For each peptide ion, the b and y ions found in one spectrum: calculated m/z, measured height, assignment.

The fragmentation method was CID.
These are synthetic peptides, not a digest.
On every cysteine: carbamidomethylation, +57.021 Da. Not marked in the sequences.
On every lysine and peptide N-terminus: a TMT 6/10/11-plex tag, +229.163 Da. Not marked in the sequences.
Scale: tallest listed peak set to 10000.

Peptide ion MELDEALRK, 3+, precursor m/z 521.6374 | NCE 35
-----
358.753, 2600 "y(4)^2"
361.211, 100 "b(1)"
376.276, 1200 "y(1)"
423.274, 10000 "y(5)^2"
480.787, 300 "y(6)^2"
490.253, 700 "b(2)"
537.329, 1100 "y(7)^2"
594.318, 600 "b(8)^2"
601.851, 400 "y(8)^2"
603.337, 1700 "b(3)"
718.364, 4099 "b(4)"
847.407, 800 "b(5)"
918.444, 300 "b(6)"
-----

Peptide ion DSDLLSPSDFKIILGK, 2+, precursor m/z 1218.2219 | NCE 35
-----
345.197, 300 "b(1)"
376.276, 600 "y(1)"
432.229, 700 "b(2)"
433.297, 1700 "y(2)"
546.381, 2400 "y(3)"
547.256, 10000 "b(3)"
659.465, 2200 "y(4)"
660.340, 4900 "b(4)"
696.455, 300 "y(8)^2"
739.971, 100 "y(9)^2"
772.549, 1700 "y(5)"
773.424, 5801 "b(5)"
788.497, 2100 "y(10)^2"
832.013, 1700 "y(11)^2"
832.451, 3501 "b(11)^2"
860.456, 4700 "b(6)"
888.993, 2300 "b(12)^2"
945.535, 5400 "b(13)^2"
957.509, 200 "b(7)"
1002.077, 1000 "b(14)^2"
1002.611, 1400 "y(14)^2"
1030.588, 1300 "b(15)^2"
1044.541, 400 "b(8)"
1046.127, 4600 "y(15)^2"
1129.807, 1400 "y(6)"
1159.568, 7500 "b(9)"
1276.876, 9902 "y(7)"
1306.636, 500 "b(10)"
1391.903, 800 "y(8)"
1478.935, 600 "y(9)"
1575.987, 8398 "y(10)"
1663.019, 4900 "y(11)"
1663.894, 4199 "b(11)"
1776.104, 1200 "y(12)"
1776.978, 1899 "b(12)"
1889.188, 2300 "y(13)"
1890.062, 3000 "b(13)"
-----

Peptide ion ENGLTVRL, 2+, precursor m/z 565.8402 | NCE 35
-----
288.203, 300 "y(2)"
359.213, 2700 "b(1)"
387.271, 600 "y(3)"
473.256, 1200 "b(2)"
488.319, 1100 "y(4)"
500.293, 10000 "b(7)^2"
530.277, 1899 "b(3)"
601.403, 300 "y(5)"
643.361, 4199 "b(4)"
658.425, 1700 "y(6)"
744.409, 5498 "b(5)"
772.468, 4299 "y(7)"
843.477, 3501 "b(6)"
-----

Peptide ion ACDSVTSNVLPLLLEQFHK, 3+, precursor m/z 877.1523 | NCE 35
-----
301.207, 400 "b(1)"
330.705, 300 "y(3)^2"
376.276, 3301 "y(1)"
394.734, 100 "y(4)^2"
459.256, 300 "y(5)^2"
461.238, 300 "b(2)"
513.335, 4800 "y(2)"
515.798, 1000 "y(6)^2"
572.340, 800 "y(7)^2"
576.265, 2900 "b(3)"
628.882, 200 "y(8)^2"
660.403, 3799 "y(3)"
663.297, 1100 "b(4)"
677.408, 6802 "y(9)^2"
733.950, 2500 "y(10)^2"
762.365, 3601 "b(5)"
783.484, 300 "y(11)^2"
788.462, 2100 "y(4)"
863.413, 1300 "b(6)"
917.504, 3799 "y(5)"
934.546, 700 "y(14)^2"
950.445, 900 "b(7)"
984.080, 300 "y(15)^2"
1027.596, 2600 "y(16)^2"
1030.588, 3799 "y(6)"
1064.488, 2500 "b(8)"
1085.109, 100 "y(17)^2"
1127.591, 2700 "b(18)^2"
1143.672, 1400 "y(7)"
1163.556, 3501 "b(9)"
1165.125, 600 "y(18)^2"
1256.756, 400 "y(8)"
1276.641, 10000 "b(10)"
1353.809, 6899 "y(9)"
1466.893, 800 "y(10)"
1486.777, 700 "b(12)"
1599.861, 500 "b(13)"
1712.945, 400 "b(14)"
1841.988, 100 "b(15)"
-----

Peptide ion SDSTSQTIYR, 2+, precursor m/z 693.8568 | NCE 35
-----
317.202, 1250 "b(1)"
338.182, 938 "y(2)"
384.206, 312 "y(6)^2"
432.229, 10000 "b(2)"
434.730, 312 "y(7)^2"
451.266, 938 "y(3)"
478.246, 1875 "y(8)^2"
519.261, 1562 "b(3)"
535.759, 625 "y(9)^2"
552.314, 938 "y(4)"
620.309, 1875 "b(4)"
680.373, 1562 "y(5)"
707.341, 1250 "b(5)"
767.405, 1250 "y(6)"
835.399, 2188 "b(6)"
868.452, 1562 "y(7)"
936.447, 3125 "b(7)"
955.484, 9062 "y(8)"
1049.531, 2812 "b(8)"
1070.511, 1562 "y(9)"
1212.595, 4375 "b(9)"
-----

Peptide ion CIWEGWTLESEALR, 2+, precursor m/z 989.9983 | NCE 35
-----
288.203, 100 "y(2)"
359.240, 1300 "y(3)"
390.201, 4600 "b(1)"
488.283, 200 "y(4)"
503.285, 3999 "b(2)"
575.315, 3799 "y(5)"
645.820, 500 "y(11)^2"
689.364, 3701 "b(3)"
704.357, 900 "y(6)"
817.441, 1801 "y(7)"
818.407, 7598 "b(4)"
875.428, 2500 "b(5)"
918.489, 3101 "y(8)"
1061.508, 2900 "b(6)"
1104.568, 1600 "y(9)"
1161.590, 10000 "y(10)"
1162.555, 7002 "b(7)"
1275.639, 1100 "b(8)"
1290.632, 4399 "y(11)"
1404.682, 3000 "b(9)"
1476.712, 6401 "y(12)"
1491.714, 500 "b(10)"
1589.796, 3000 "y(13)"
1620.757, 1000 "b(11)"
1691.794, 700 "b(12)"
1804.878, 1000 "b(13)"
-----

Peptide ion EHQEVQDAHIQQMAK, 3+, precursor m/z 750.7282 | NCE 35
-----
248.639, 1042 "b(2)^2"
359.213, 625 "b(1)"
376.276, 2708 "y(1)"
377.190, 833 "b(4)^2"
417.739, 208 "y(5)^2"
426.724, 417 "b(5)^2"
447.313, 2917 "y(2)"
474.281, 625 "y(6)^2"
490.754, 625 "b(6)^2"
496.272, 417 "b(2)"
542.810, 833 "y(7)^2"
548.267, 3958 "b(7)^2"
578.353, 7290 "y(3)"
583.786, 2500 "b(8)^2"
624.330, 1250 "b(3)"
635.842, 1250 "y(9)^2"
652.315, 10000 "b(9)^2"
699.872, 1250 "y(10)^2"
706.412, 6460 "y(4)"
708.857, 6460 "b(10)^2"
772.886, 3333 "b(11)^2"
834.471, 5625 "y(5)"
836.916, 2708 "b(12)^2"
852.441, 1042 "b(5)"
877.956, 417 "y(13)^2"
902.436, 3333 "b(13)^2"
937.954, 2084 "b(14)^2"
946.486, 833 "y(14)^2"
947.555, 3958 "y(6)"
980.500, 417 "b(6)"
1084.614, 625 "y(7)"
1095.527, 4375 "b(7)"
1155.651, 625 "y(8)"
1166.564, 2291 "b(8)"
1270.677, 208 "y(9)"
1303.623, 208 "b(9)"
-----

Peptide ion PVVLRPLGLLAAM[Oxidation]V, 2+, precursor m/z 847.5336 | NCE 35
-----
265.122, 119 "y(2)"
426.291, 714 "b(2)"
502.845, 238 "b(7)^2"
520.280, 238 "y(5)"
525.360, 833 "b(3)"
528.815, 238 "y(10)^2"
531.355, 238 "b(8)^2"
585.357, 238 "y(11)^2"
587.897, 714 "b(9)^2"
633.364, 357 "y(6)"
634.892, 238 "y(12)^2"
638.444, 952 "b(4)"
644.439, 1548 "b(10)^2"
679.958, 3572 "b(11)^2"
684.426, 833 "y(13)^2"
690.385, 238 "y(7)"
715.476, 7979 "b(12)^2"
788.994, 10000 "b(13)^2"
794.545, 2142 "b(5)"
803.470, 1428 "y(8)"
900.522, 476 "y(9)"
1004.682, 595 "b(7)"
1056.623, 476 "y(10)"
1061.703, 238 "b(8)"
1169.708, 476 "y(11)"
1174.787, 595 "b(9)"
1268.776, 476 "y(12)"
1287.871, 952 "b(10)"
1358.909, 595 "b(11)"
1367.844, 357 "y(13)"
1429.946, 714 "b(12)"
-----

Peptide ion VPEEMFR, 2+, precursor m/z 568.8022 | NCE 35
-----
175.119, 500 "y(1)"
322.187, 200 "y(2)"
329.239, 3899 "b(1)"
356.160, 100 "y(5)^2"
404.687, 100 "y(6)^2"
453.228, 2200 "y(3)"
555.334, 1899 "b(3)"
582.270, 2100 "y(4)"
684.377, 2700 "b(4)"
711.313, 100 "y(5)"
808.366, 10000 "y(6)"
815.417, 2000 "b(5)"
962.485, 1100 "b(6)"
-----